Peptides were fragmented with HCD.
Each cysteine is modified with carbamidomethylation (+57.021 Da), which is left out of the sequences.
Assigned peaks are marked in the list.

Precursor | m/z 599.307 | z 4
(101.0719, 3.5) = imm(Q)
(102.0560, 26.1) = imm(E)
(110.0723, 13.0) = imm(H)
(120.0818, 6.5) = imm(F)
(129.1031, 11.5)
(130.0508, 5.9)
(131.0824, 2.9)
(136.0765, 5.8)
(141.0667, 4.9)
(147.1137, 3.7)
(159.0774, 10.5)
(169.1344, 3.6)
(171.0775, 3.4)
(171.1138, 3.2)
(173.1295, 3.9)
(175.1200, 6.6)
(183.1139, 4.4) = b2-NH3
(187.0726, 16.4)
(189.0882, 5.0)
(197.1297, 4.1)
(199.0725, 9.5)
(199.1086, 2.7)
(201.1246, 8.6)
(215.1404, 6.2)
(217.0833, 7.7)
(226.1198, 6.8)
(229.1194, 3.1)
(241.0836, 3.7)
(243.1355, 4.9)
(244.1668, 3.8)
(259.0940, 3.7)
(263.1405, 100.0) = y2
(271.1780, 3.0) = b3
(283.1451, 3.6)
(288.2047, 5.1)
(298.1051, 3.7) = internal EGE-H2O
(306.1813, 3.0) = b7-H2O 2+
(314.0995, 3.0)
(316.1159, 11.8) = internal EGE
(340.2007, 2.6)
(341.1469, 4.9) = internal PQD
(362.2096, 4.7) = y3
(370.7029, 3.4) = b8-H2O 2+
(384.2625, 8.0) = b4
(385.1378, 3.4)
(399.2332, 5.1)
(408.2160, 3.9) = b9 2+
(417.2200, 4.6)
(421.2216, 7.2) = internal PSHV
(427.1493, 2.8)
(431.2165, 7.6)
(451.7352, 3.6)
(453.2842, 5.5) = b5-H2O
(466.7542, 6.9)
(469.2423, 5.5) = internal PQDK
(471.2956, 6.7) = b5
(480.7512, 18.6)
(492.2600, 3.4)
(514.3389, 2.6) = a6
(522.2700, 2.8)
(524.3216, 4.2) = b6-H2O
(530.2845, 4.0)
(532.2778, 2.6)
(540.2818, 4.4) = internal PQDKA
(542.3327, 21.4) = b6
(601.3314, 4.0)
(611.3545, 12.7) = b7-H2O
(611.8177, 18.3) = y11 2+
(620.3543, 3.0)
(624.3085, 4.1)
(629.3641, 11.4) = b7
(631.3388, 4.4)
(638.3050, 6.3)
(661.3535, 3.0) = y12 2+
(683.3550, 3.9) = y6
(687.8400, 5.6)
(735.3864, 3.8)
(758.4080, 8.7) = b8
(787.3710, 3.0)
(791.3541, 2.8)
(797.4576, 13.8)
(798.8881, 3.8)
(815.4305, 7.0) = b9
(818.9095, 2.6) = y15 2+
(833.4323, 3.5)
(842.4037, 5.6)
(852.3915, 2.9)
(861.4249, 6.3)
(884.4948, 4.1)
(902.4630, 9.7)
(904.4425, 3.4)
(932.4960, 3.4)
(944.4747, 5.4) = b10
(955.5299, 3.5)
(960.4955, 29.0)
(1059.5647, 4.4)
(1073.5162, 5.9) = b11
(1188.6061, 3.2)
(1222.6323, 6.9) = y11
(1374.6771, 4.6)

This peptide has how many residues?
Length: 23 residues.

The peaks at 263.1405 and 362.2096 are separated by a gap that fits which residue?
The observed gap, 99.0691, agrees with the residue mass of valine (V), 99.0684.

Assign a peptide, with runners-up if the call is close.
1) KAALSASEGEEVPQDKAPSHVPF | very strong

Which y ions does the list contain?
y2, y3, y6, y11, y12 and y15.

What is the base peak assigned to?
The ion observed at m/z 263.1405 is y2. It represents the last 2 residues (PF), charge 1+.

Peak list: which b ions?
b3, b4, b5, b6, b7, b8, b9, b10 and b11.